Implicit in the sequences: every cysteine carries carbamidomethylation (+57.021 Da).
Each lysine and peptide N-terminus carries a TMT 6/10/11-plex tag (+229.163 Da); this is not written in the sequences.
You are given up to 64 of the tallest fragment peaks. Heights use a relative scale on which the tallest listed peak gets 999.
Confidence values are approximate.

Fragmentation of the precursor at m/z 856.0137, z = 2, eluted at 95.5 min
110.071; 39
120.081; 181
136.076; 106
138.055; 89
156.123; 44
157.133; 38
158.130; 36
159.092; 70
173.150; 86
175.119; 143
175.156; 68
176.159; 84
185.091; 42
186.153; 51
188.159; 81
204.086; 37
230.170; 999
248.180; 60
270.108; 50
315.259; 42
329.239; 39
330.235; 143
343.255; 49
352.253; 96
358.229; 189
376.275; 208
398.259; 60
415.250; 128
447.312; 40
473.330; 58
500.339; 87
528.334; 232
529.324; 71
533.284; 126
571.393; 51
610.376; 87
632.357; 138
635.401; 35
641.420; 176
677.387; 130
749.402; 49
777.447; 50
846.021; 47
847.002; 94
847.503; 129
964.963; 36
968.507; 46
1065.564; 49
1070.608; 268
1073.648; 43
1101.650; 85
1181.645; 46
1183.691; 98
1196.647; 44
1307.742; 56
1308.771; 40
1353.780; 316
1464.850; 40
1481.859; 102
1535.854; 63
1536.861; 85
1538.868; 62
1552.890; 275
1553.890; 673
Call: QGLLPVLESFK with a sodium ion in place of a proton (+21.982 Da) (unlocalised), fairly high, 90%
Precursor neutral mass: 1710.013 Da
Assignments: Imm-F at 120.081; cleaved tag at 230.170; a_1 at 330.235; b_1 at 358.229; y_1 at 376.275; b_2 at 415.250; a_3 at 500.339; b_3 at 528.334; y_3 at 610.376; b_4 at 641.420; precursor-H2O(2+) at 847.002; precursor-NH3(2+) at 847.503; y_7 at 1070.608; a_8 at 1073.648; b_8 at 1101.650; y_8 at 1183.691

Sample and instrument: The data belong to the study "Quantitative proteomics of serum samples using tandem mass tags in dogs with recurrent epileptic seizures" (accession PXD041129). The sample analysed here came from Canis lupus. The sample: material: serum. Proteins were cut into peptides with trypsin. Instrument used: Q Exactive.